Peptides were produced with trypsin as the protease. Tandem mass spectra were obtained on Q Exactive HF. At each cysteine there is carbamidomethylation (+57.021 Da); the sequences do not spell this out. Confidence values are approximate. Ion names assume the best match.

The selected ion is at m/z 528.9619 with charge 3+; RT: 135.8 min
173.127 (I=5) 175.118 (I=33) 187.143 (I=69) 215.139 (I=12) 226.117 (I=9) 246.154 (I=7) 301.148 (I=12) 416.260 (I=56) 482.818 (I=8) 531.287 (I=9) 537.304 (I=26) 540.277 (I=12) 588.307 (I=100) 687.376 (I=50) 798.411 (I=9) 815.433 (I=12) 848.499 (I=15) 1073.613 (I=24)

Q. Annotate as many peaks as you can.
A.
588.31 → y6
416.26 → y4
687.38 → y7
175.12 → y1
301.15 → b3
540.28 → b6-H2O
815.43 → y8
798.41 → y8-NH3
531.29 → y5
246.15 → y2

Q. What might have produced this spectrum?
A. VSNVGTVLQVGDGIAR
Confidence in the match: near certain

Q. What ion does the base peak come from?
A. The peak at m/z 588.307 belongs to y6, i.e. the last 6 residues (GDGIAR), charge 1+.